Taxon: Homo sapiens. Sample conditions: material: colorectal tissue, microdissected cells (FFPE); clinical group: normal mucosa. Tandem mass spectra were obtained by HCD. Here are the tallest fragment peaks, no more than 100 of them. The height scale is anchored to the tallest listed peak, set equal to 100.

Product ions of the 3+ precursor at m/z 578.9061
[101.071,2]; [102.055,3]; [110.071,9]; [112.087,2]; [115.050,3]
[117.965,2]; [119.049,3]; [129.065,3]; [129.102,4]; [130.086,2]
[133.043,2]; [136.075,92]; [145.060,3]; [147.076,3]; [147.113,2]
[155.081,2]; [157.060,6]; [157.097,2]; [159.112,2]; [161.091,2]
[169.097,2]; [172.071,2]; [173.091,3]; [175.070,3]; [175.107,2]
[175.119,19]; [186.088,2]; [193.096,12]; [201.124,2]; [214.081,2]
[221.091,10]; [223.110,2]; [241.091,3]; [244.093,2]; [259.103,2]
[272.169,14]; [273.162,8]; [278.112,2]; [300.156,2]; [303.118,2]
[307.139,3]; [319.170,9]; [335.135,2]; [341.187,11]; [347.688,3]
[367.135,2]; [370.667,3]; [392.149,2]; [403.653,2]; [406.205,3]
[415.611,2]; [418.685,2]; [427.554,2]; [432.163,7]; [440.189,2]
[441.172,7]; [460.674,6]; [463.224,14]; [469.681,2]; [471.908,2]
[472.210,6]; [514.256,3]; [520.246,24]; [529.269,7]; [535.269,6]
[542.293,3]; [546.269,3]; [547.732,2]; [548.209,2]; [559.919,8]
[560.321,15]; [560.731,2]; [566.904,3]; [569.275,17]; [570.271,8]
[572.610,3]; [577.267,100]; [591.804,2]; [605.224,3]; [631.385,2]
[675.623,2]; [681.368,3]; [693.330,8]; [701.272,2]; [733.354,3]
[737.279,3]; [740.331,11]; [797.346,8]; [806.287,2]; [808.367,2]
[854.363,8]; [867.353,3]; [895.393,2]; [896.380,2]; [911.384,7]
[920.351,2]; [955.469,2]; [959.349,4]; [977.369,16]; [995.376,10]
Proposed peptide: YGGGSGSGGGSGGGYGGGSGSR
Reliability: 99%
Matched intensity: 59% | Backbone bonds with an ion: 14 of 21 | Observed mass: 1733.696 Da | Order not fixed by the main ion series: Y1-G2, S5-G10, G20-S21
Matched peaks: 112.087 -> imm. R-NH3 | 115.050 -> int GG | 136.075 -> imm. Y | 145.060 -> int GS | 172.071 -> int GGG | 175.119 -> y1+ | 193.096 -> a2+ | 221.091 -> b2+ | 223.110 -> y5-H2O++ | 259.103 -> int GGGS | 278.112 -> b3+ | 307.139 -> a4+ | 319.170 -> y3+ | 335.135 -> b4+ | 370.667 -> y8++ | 406.205 -> y4+ | 418.685 -> y10-H2O++ | 463.224 -> y5+ | 520.246 -> y6+ | 547.732 -> y14-H2O++ | 548.209 -> b7-H2O+ | 577.267 -> y7+ | 605.224 -> b8-H2O+ | 737.279 -> b10+ | 740.331 -> y8+ | 797.346 -> y9+ | 854.363 -> y10+ | 911.384 -> y11+ | 920.351 -> b13-H2O+ | 977.369 -> b14-H2O+ | 995.376 -> b14+